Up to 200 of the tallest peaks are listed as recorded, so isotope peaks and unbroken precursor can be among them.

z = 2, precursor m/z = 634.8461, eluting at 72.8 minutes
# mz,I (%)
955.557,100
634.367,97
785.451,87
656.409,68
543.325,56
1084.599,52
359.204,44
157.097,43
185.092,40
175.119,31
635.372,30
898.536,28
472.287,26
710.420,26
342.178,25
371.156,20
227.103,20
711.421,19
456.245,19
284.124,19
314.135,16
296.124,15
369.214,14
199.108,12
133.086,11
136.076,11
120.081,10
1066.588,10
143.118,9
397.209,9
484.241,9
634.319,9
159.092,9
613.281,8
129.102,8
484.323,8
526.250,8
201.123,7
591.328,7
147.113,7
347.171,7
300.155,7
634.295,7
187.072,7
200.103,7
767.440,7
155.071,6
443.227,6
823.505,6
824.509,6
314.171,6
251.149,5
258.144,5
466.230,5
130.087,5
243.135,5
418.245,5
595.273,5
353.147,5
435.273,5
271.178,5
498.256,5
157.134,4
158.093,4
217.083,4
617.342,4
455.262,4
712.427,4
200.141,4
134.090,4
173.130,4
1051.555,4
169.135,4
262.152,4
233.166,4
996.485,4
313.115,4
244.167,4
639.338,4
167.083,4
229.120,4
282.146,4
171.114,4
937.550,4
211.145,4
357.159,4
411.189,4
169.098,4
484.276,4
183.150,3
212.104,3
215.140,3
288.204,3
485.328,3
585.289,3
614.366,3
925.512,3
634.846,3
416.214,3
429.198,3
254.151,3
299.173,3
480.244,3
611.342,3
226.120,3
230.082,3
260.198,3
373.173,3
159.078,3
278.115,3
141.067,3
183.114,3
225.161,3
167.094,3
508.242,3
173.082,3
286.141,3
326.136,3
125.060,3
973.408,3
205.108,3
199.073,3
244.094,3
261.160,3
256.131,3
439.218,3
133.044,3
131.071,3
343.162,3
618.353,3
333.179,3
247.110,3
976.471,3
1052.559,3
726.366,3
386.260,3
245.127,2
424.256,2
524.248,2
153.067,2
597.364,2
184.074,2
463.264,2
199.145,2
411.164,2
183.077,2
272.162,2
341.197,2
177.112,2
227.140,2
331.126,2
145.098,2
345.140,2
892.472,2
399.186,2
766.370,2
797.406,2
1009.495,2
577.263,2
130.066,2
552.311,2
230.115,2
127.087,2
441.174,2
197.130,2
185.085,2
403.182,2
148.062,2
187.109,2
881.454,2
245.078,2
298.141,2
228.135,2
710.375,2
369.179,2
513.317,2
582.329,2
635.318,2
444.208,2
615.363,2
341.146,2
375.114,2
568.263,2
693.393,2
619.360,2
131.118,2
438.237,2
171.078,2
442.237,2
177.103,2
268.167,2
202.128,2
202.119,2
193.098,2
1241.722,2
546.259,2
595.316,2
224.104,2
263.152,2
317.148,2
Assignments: y1 +R = 175.119, y2 +S = 262.152, y3 +P = 359.204, y4 +L = 472.287, y5 +A = 543.325, y6 +L = 656.409, y7 +E = 785.451, y8 +L = 898.536, y9 +G = 955.557, y10 +Q[Deamidated] = 1084.599, y11^2+ +P = 591.328, b2 +SP = 185.092, b3 +Q[Deamidated] = 314.135, b4 +G = 371.156, b5 +L = 484.241, b6 +E = 613.281, b7 +L = 726.366, b8 +A = 797.406, y1-NH3 = 158.093, y2-NH3 = 245.127, y3-H2O = 341.197, y3-NH3 = 342.178, y4-NH3 = 455.262, y7-H2O = 767.440, y9-H2O = 937.550, y10-H2O = 1066.588, y11-H2O^2+ = 582.329, b2-H2O = 167.083, b3-H2O = 296.124, b4-H2O = 353.147, b5-H2O = 466.230, b6-H2O = 595.273, b9-H2O = 892.472, a2 = 157.097, a3 = 286.141, a4 = 343.162, a5 = 456.245, a6 = 585.289, precursor^2+ = 634.846, int GL-CO = 143.118, int Q[Deamidated]G-CO = 159.078, int GL = 171.114, int LP-CO = 183.150, int Q[Deamidated]G = 187.072, int PQ[Deamidated]-CO = 199.108, int LP = 211.145, int LE-CO = 215.140, int PQ[Deamidated] = 227.103, int LE = 243.135, int PQ[Deamidated]G = 284.124, int Q[Deamidated]GL = 300.155, int ELA = 314.171, int ALPS = 369.214, int PQ[Deamidated]GL = 397.209, int Q[Deamidated]GLE = 429.198, int PQ[Deamidated]GLE = 526.250, int PQ[Deamidated]GLEL = 639.338
Assignment: SPQ[Deamidated]GLELALPSR
P(correct): 99%
Other possibilities: n/a
PTMs: deamidation on Q3 | Formula: C55H93N15O19 | Protein match: Ankyrin-2 (ANK2, Q01484) | Position in protein: 2405-2416 | Taxon: Homo sapiens | Measured neutral mass: 1267.678 Da

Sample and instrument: This one is from Homo sapiens. Recorded for this sample: clinical group: histologically normal; time: fetal; material: brain; extract: basic reversed-phase peptide fractionation; method: basic reversed-phase fractionation, LTQ Orbitrap Elite; fraction: 06. The peptides come from proteins digested with trypsin. Note that fragmentation was by HCD.